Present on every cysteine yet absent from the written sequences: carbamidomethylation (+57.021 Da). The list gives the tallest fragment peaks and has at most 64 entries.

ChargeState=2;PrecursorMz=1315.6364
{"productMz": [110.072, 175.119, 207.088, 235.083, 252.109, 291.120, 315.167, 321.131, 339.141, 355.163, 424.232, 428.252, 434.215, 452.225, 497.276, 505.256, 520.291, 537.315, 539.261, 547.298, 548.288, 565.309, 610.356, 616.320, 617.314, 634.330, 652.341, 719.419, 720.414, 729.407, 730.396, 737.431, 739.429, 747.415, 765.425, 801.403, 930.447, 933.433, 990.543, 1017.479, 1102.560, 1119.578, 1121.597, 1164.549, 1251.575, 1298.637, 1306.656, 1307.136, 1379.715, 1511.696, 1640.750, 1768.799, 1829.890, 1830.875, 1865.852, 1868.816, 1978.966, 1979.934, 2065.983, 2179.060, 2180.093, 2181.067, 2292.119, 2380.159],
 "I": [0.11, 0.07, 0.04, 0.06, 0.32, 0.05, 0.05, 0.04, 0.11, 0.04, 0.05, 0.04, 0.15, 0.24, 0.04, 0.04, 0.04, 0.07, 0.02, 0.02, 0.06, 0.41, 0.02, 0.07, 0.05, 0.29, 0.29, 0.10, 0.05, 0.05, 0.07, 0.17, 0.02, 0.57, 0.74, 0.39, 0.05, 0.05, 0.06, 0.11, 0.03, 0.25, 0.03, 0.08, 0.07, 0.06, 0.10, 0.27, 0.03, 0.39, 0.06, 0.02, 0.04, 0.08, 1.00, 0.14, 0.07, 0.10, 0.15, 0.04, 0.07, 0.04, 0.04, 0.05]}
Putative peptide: HNSLLSLPQEPYSFSEPAQQAMR
Certainty: firm, 99%
Calculated monoisotopic mass: 2629.2595 Da | Share of listed intensity explained: 83% | Source protein: Lysosomal alpha-glucosidase (GAA, P10253) | Location: 674-696 | Species: Homo sapiens
Peak identities: immonium H = 110.072 | y1 = 175.119 | b2-NH3 = 235.083 | b2 = 252.109 | int. NSL = 315.167 | b3-H2O = 321.131 | b3 = 339.141 | int. PQE = 355.163 | a4 = 424.232 | int. NSLL = 428.252 | b4-H2O = 434.215 | b4 = 452.225 | y4 = 505.256 | a5 = 537.315 | b5-H2O = 547.298 | b5-NH3 = 548.288 | b5 = 565.309 | b6-H2O = 634.330 | b6 = 652.341 | a7 = 737.431 | b7-H2O = 747.415 | b7 = 765.425 | y7 = 801.403 | y8 = 930.447 | y16++ = 933.433 | b9 = 990.543 | y9 = 1017.479 | b10-NH3 = 1102.560 | b10 = 1119.578 | y10 = 1164.549 | y11 = 1251.575 | precursor-NH3++ = 1307.136 | y13 = 1511.696 | y14 = 1640.750 | y15 = 1768.799 | y16 = 1865.852 | y18 = 2065.983 | y19 = 2179.060 | y20 = 2292.119

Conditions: The sample comes from Homo sapiens. The fragmentation method was HCD.